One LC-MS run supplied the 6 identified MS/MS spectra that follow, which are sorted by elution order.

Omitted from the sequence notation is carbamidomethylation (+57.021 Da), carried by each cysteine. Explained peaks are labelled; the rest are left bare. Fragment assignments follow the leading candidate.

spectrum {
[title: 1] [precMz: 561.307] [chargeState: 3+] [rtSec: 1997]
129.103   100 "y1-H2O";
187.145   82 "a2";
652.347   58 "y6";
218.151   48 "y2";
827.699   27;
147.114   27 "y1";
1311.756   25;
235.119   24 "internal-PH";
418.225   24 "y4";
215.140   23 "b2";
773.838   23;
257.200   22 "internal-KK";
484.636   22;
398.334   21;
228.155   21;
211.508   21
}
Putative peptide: TLKKGSQGMVPHAEAK (confidence 0.90)

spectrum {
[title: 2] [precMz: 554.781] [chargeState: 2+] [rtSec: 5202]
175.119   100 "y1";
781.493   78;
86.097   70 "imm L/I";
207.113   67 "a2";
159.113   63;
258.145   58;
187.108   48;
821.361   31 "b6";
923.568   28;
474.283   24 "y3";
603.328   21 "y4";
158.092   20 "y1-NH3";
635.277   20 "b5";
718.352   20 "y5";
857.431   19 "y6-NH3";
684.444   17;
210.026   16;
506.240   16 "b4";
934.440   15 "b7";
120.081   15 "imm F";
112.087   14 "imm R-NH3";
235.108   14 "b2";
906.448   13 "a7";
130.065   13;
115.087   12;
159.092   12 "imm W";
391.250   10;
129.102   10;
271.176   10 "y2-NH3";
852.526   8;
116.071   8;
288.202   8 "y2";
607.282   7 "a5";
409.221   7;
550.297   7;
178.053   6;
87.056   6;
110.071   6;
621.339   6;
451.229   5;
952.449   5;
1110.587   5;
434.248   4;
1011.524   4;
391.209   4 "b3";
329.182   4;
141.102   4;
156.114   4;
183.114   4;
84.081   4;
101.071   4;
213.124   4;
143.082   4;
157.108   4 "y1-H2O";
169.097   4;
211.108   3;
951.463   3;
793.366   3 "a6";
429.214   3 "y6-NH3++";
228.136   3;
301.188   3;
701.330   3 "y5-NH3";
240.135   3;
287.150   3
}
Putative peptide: SFRDEWLR (confidence 0.99)
Probable co-eluting peptide: SVAAPPISVIR (2+, m/z 555.34): 187.108: b2, 258.145: b3, 329.182: b4, 684.444: y6, 781.493: y7, 852.526: y8, 923.568: y9

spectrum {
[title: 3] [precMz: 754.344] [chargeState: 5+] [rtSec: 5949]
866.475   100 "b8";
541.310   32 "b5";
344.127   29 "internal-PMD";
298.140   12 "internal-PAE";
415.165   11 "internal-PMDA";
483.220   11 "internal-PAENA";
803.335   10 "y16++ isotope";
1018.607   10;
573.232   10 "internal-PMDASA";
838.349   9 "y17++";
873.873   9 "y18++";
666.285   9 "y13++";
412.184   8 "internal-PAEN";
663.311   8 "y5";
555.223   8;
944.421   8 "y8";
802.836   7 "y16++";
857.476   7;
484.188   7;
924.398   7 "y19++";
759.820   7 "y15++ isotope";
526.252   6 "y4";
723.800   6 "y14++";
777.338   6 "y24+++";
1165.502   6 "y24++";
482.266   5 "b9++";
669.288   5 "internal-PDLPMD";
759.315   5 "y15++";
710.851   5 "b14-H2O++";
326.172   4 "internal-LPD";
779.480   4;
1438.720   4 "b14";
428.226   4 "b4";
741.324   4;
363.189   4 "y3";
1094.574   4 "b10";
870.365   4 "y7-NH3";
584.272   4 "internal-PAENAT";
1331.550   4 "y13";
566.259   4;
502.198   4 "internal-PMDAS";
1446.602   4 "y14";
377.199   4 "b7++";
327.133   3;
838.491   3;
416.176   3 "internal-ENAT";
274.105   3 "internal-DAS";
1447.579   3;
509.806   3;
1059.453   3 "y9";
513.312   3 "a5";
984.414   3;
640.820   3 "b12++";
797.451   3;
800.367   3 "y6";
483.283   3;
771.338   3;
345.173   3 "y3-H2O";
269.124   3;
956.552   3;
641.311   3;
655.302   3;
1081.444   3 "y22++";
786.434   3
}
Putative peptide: DRGVLPDLPMDASAPAENATAASADGGGTDGSHHYESK (confidence 0.99)

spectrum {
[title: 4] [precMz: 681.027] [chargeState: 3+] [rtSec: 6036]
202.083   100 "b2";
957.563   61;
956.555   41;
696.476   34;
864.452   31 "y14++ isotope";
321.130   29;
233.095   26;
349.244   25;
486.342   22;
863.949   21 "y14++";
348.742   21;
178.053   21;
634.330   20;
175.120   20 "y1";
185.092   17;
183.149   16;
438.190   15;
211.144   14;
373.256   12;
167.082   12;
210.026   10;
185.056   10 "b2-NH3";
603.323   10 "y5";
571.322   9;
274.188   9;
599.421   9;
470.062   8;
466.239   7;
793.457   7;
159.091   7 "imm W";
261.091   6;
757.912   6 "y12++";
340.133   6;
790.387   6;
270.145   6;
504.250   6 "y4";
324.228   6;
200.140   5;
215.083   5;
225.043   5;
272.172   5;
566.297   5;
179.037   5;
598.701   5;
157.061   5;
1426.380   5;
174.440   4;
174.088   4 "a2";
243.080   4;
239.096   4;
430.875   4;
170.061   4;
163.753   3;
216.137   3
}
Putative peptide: SNLPDVNRWEKVVNSQR (confidence 0.90)

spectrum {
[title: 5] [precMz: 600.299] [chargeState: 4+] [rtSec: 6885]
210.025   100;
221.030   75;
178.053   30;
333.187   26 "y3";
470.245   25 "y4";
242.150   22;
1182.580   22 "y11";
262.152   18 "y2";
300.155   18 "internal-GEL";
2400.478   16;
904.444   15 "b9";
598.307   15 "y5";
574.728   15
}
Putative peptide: YGELADALAIQAVGDGQQQHASR (confidence 0.90)

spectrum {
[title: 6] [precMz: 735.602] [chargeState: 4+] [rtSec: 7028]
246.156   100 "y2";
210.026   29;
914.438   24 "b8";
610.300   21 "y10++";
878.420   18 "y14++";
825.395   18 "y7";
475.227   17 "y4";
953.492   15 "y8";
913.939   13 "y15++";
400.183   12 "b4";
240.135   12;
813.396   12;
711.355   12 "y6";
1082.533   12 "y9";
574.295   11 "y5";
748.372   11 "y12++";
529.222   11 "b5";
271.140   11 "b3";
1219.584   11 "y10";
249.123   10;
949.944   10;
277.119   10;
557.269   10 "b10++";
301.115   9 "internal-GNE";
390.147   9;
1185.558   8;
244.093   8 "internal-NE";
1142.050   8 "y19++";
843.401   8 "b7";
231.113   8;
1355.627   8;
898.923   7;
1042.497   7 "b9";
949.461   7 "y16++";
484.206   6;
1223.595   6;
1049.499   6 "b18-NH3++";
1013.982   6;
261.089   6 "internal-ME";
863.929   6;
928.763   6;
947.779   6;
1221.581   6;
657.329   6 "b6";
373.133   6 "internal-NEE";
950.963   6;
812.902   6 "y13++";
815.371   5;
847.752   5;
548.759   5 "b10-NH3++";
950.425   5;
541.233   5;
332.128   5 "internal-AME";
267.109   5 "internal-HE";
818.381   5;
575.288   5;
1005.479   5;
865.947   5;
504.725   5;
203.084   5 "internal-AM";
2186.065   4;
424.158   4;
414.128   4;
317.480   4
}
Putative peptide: VGNEEKWAQAAMEYIHEKNHVNDAR (confidence 0.99)

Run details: The study covers Leishmania tarentolae and Trypanosoma cruzi cruzi. Protease for the digest: trypsin. Mass spectrometer used: Q Exactive.